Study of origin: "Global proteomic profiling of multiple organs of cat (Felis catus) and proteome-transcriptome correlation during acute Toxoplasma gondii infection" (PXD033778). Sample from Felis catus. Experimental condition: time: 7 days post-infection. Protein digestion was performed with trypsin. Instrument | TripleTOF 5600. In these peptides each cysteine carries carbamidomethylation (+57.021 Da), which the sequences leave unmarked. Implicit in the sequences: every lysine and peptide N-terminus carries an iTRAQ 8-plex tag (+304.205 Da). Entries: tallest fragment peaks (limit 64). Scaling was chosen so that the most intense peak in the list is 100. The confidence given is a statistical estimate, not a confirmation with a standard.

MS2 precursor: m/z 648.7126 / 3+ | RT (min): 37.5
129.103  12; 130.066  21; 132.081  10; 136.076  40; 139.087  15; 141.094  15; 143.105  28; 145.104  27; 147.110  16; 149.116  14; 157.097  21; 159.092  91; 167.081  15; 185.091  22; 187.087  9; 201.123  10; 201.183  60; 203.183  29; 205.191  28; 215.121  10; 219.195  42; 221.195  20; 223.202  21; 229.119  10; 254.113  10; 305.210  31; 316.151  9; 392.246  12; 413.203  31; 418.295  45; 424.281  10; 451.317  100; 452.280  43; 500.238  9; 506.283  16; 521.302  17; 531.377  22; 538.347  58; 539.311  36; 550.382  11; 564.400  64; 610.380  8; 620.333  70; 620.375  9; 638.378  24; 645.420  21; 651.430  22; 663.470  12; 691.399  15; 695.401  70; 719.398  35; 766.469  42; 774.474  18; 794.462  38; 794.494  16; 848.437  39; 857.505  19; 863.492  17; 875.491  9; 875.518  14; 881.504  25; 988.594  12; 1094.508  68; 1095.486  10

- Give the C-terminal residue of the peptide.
  That is lysine (K).

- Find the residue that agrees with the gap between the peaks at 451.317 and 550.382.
  The two peaks differ by 99.065; this matches valine (V), residue mass 99.068.

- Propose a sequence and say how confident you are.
  ILNETLYENVK, very high

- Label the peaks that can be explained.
  immonium Y 136.076
cleaved tag 305.210
b1 418.295
y1 451.317
b2 531.377
y2 550.382
b3 645.420
b5-18 857.505
b5 875.518
b6 988.594

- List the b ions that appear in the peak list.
  b1, b2, b3, b5 and b6.

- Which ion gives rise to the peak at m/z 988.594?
  The peak at m/z 988.594 is the ion b6, which here means the first 6 residues (ILNETL), charge 1+.